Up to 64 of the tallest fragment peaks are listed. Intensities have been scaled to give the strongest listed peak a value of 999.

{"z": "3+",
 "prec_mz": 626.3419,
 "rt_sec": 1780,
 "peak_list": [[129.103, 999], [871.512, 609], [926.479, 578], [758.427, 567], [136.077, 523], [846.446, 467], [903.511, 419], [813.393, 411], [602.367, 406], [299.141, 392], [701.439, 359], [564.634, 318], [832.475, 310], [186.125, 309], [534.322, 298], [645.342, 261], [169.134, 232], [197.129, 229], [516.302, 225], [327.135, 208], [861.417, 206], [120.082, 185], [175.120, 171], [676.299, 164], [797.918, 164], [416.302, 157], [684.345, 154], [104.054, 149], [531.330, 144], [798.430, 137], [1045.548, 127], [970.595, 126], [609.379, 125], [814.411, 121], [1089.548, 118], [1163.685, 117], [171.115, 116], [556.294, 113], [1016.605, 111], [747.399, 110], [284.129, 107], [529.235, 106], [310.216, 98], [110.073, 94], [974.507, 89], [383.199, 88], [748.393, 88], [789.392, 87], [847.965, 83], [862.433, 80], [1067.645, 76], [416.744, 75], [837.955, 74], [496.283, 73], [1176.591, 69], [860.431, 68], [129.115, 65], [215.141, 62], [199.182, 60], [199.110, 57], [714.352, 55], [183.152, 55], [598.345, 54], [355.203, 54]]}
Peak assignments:
175.120: y1
416.302: y3
531.330: y4
602.367: y5
701.439: y6
832.475: y7
416.744: y7^2
903.511: y8
1016.605: y9
1163.685: y10
747.399: y13^2
797.918: y14^2
846.446: y15^2
564.634: y15^3
186.125: b2
714.352: b7
861.417: b8
974.507: b9
1045.548: b10
1176.591: b11
789.392: y14-NH3^2
676.299: internal PTNSEF
104.054: Imm-M
120.082: Imm-F
129.115: Imm-R
Suggested sequence: GKPTNSEFIAMVADKLR (99%)
Elemental formula: C82H137N23O25S
Error: +8.6 ppm
Organism: Acididesulfobacillus acetoxydans
Measured neutral mass: 1876.004 Da
Apparently also in the isolation window: YYIEQYFAR (2+), giving b2 327.135, y4 556.294, y6 813.393, y7 926.479, y8 1089.548

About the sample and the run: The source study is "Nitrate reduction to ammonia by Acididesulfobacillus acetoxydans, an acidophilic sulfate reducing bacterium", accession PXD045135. This one is from Acididesulfobacillus acetoxydans. Conditions of this sample: strain: DSM 29876; material: cells; medium: anoxic basal medium with glycerol and yeast extract; time: mid-exponential phase; treatment: nitrate as electron acceptor (20 mM nitrate). Proteins were cut into peptides with trypsin. The measurements used Orbitrap Exploris 480 as the mass spectrometer and HCD for fragmentation.